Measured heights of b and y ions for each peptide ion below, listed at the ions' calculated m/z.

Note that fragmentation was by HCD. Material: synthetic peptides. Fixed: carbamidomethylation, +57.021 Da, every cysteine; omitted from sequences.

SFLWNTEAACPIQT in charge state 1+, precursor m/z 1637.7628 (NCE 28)
248.124=0.09(y_2) 348.192=0.09(b_3) 458.261=0.59(y_4) 534.271=0.07(b_4) 618.292=1.00(y_5)
648.314=0.08(b_5) 689.329=0.06(y_6) 749.362=0.13(b_6) 760.366=0.15(y_7) 878.404=0.16(b_7)
889.408=0.10(y_8) 949.441=0.27(b_8) 990.456=0.09(y_9) 1020.479=0.43(b_9) 1104.499=0.07(y_10)
1180.509=0.50(b_10) 1390.646=0.16(b_12) 1518.705=0.06(b_13)

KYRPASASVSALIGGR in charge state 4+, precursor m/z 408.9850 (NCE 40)
175.119=0.47(y_1) 201.627=0.03(y_4 2+) 232.140=0.06(y_2) 289.162=1.00(y_3) 352.198=0.02(b_6 2+)
387.716=0.06(b_7 2+) 402.246=0.82(y_4) 431.233=0.19(b_8 2+) 448.267=0.04(b_3) 480.767=0.04(b_9 2+)
502.279=0.01(y_15 3+) 515.330=0.12(y_5) 524.283=0.04(b_10 2+) 559.801=0.01(b_11 2+) 586.367=0.04(y_6)
616.357=0.02(b_5) 673.399=0.02(y_7) 703.389=0.02(b_6) 774.426=0.08(b_7) 861.458=0.11(b_8)
960.526=0.02(b_9) 1118.595=0.02(b_11)

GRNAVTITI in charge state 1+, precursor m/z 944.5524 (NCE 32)
214.130=1.00(b_2) 233.150=0.50(y_2) 328.173=0.80(b_3) 399.210=0.60(b_4) 498.278=0.70(b_5)
599.326=0.70(b_6) 712.410=0.90(b_7) 813.458=1.00(b_8)

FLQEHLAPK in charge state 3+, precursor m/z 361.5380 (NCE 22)
147.113=0.05(y_1) 244.166=0.26(y_2) 261.160=0.11(b_2) 283.176=0.05(y_5 2+) 315.203=0.14(y_3)
328.164=0.02(b_5 2+) 347.698=0.05(y_6 2+) 411.727=0.44(y_7 2+) 420.224=0.01(b_7 2+) 428.287=0.09(y_4)
468.269=1.00(y_8 2+) 565.346=0.07(y_5) 655.320=0.02(b_5) 694.388=0.16(y_6) 822.447=0.03(y_7)
839.441=0.02(b_7)

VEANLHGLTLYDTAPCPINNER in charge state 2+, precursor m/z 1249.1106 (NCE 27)
532.247=0.25(y_4) 664.341=0.75(b_6) 721.363=0.25(b_7) 742.384=0.25(y_6) 834.447=0.50(b_8)
985.973=0.75(y_17 2+) 999.468=1.00(y_8) 1048.579=0.25(b_10) 1070.505=0.25(y_9) 1135.055=0.50(y_20 2+)
1171.552=0.75(y_10) 1211.642=0.25(b_11) 1286.579=0.50(y_11) 1326.669=0.50(b_12) 1449.643=0.50(y_12)
1498.754=0.50(b_14) 1663.774=0.50(y_14) 1833.880=0.50(y_16)

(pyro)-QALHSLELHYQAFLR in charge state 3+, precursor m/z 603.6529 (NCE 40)
175.119=0.47(y_1) 183.076=0.02(b_2) 288.203=0.08(y_2) 433.219=0.46(b_4) 435.271=0.15(y_3)
467.748=0.35(y_7 2+) 506.309=0.47(y_4) 506.764=0.13(b_9 2+) 520.251=0.36(b_5) 524.290=0.07(y_8 2+)
588.296=0.03(b_10 2+) 588.812=0.04(y_9 2+) 633.336=0.18(b_6) 634.367=0.68(y_5) 645.354=0.04(y_10 2+)
652.325=0.05(b_11 2+) 687.844=0.03(b_12 2+) 688.870=0.09(y_11 2+) 757.399=0.02(y_12 2+) 761.378=0.02(b_13 2+)
762.378=0.64(b_7) 797.430=1.00(y_6) 875.462=0.25(b_8) 934.489=0.25(y_7) 1012.521=0.02(b_9)
1047.573=0.07(y_8) 1176.616=0.05(y_9) 1289.700=0.02(y_10) 1376.732=0.02(y_11)

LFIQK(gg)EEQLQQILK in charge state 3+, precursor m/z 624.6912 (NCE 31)
147.113=0.28(y_1) 260.197=0.30(y_2) 261.160=1.00(b_2) 373.281=0.14(y_3) 374.244=0.11(b_3)
501.340=0.18(y_4) 622.338=0.04(b_9 2+) 629.398=0.42(y_5) 685.886=0.48(y_10 2+) 749.915=0.37(y_11 2+)
806.457=0.65(y_12 2+) 873.483=0.05(b_6) 879.991=0.27(y_13 2+) 999.583=0.21(y_8) 1002.525=0.04(b_7)
1128.626=0.24(y_9) 1130.584=0.09(b_8) 1370.764=0.16(y_10) 1371.727=0.09(b_10)

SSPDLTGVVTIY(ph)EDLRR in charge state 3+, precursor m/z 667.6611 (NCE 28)
175.071=0.19(b_2) 175.119=0.06(y_1) 573.271=0.12(y_8 2+) 622.805=0.25(y_9 2+) 672.340=0.12(y_10 2+)
700.850=0.67(y_11 2+) 751.374=0.90(y_12 2+) 807.916=0.69(y_13 2+) 865.430=0.79(y_14 2+) 913.956=1.00(y_15 2+)
931.403=0.06(y_6) 1044.487=0.06(y_7) 1145.535=0.15(y_8) 1244.604=0.04(y_9)